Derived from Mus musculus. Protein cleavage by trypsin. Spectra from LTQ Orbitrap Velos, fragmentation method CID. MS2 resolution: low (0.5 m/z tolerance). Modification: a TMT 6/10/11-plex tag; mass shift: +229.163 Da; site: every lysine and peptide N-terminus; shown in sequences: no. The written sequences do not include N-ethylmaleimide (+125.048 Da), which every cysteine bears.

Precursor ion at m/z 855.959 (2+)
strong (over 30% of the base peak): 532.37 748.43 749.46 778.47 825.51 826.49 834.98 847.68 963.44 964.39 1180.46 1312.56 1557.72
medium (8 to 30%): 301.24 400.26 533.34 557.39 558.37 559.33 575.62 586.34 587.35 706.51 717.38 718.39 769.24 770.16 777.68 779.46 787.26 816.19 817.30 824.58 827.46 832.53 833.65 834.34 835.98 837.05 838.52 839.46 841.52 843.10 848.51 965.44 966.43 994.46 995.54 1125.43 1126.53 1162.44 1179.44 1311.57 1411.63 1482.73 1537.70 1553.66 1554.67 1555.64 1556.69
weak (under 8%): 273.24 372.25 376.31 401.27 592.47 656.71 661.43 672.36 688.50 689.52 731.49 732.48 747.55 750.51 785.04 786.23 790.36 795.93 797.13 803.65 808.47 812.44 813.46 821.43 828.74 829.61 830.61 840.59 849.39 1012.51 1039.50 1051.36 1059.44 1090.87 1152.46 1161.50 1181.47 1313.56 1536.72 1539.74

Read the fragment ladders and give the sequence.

The precursor, m/z 855.959 with charge state 2+, has neutral mass 1709.903 Da.

y ladder, starting at 19.018 for water plus a proton, read from the C-terminus:
y2 532.37: +513.35 = a mass that would fit K(+229.16) + R
y3 661.43: +129.06 = E
y4 748.43: +87.00 = S
y6 994.46: +246.03 = a mass that would fit D + M, or F + V, or M(+15.99) + V
y7 1125.43: +130.97 = M
y8 1311.57: +186.14 = W
Final y -> MH+: 399.34 = a mass that would fit A + V, or G + L/I, after taking off the terminal +229.16

b ladder from the N-terminus, baseline proton = 1.007:
b1 301.24: +300.23 = A with the terminal +229.16
b2 400.26: +99.02 = V
b3 586.34: +186.08 = W
b4 717.38: +131.04 = M
b6 963.44: +246.06 = a mass that would fit D + M, or F + V, or M(+15.99) + V
b8 1179.44: +216.00 = a mass that would fit D + T, or E + S
b9 1536.72: +357.28 = K(+229.16)
MH+ less water exceeds the last b ion by 156.18, corresponding to R

Combined: AVWM[246.06]SEKR. These steps give only the mass of each gap.

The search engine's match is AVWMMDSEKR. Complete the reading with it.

246.06 = MD (calculated 246.067)
Calculated mass 1709.900 Da; observed 1709.903 Da.

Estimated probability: 0.99
Fragment assignments:
- 273.24: a1
- 301.24: b1
- 372.25: a2
- 400.26: b2
- 401.27: b2+i
- 532.37: y2
- 558.37: a3
- 586.34: b3
- 661.43: y3
- 717.38: b4
- 731.49: y4-NH3
- 748.43: y4
- 963.44: b6
- 994.46: y6
- 1125.43: y7
- 1161.50: b8-H2O
- 1179.44: b8
- 1311.57: y8
- 1536.72: b9